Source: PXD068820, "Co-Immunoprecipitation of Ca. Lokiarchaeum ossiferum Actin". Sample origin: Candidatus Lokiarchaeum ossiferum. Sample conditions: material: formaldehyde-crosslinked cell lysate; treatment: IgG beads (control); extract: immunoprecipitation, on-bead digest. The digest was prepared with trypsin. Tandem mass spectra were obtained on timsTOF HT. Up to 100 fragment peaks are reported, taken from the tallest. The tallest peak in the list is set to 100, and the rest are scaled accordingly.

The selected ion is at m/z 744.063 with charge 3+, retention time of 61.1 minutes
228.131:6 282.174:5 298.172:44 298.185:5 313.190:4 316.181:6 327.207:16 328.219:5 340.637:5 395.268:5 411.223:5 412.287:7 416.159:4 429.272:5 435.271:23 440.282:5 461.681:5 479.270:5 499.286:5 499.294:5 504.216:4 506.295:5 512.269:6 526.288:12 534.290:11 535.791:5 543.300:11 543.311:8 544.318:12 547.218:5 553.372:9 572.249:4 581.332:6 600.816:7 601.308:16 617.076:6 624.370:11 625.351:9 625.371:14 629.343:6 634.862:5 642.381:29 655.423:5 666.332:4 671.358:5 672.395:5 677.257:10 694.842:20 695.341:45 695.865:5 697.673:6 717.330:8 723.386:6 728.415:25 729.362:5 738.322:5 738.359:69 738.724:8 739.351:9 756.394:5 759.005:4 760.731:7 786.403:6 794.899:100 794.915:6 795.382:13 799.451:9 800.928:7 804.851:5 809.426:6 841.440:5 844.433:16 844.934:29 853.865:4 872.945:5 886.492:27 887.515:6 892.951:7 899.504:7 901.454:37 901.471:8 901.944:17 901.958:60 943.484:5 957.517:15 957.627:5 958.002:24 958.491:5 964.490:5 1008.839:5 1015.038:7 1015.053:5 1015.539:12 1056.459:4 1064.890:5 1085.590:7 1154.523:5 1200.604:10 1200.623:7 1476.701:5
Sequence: TTLLNVISGMDQASAGHVFIR
Est. probability: 99%
Chemical formula: C97H160N28O30S
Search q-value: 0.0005
Order not fixed by the main ion series: T1-L3, G16-V18, F19-R21
Fragment annotation:
| m/z | ion |
|---|---|
| 794.899 | y15++ |
| 738.359 | y14++ |
| 901.958 | y17++ iso1 |
| 298.172 | b3-H2O |
| 901.454 | y17++ |
| 642.381 | b6 |
| 844.934 | y16++ iso1 |
| 886.492 | y8 |
| 728.415 | y6 |
| 958.002 | y18++ |
| 435.271 | y3 |
| 694.842 | y13++ |
| 844.433 | y16++ |
| 957.517 | y9 |
| 526.288 | b5-NH3 |
| 543.300 | y10++ |
| 534.290 | y10-H2O++ |
| 624.370 | b6-H2O |
| 1200.604 | y11 |
| 799.451 | y7 |
| 625.351 | b6-NH3 |
| 543.311 | b5 |
| 1085.590 | y10 |
| 899.504 | b9 |
| 892.951 | y17-NH3++ |
| 600.816 | y11++ |
| 316.181 | b3 |
| 429.272 | b4 |
| 729.362 | y14-H2O++ |
| 479.270 | y9++ |
| 666.332 | y12++ |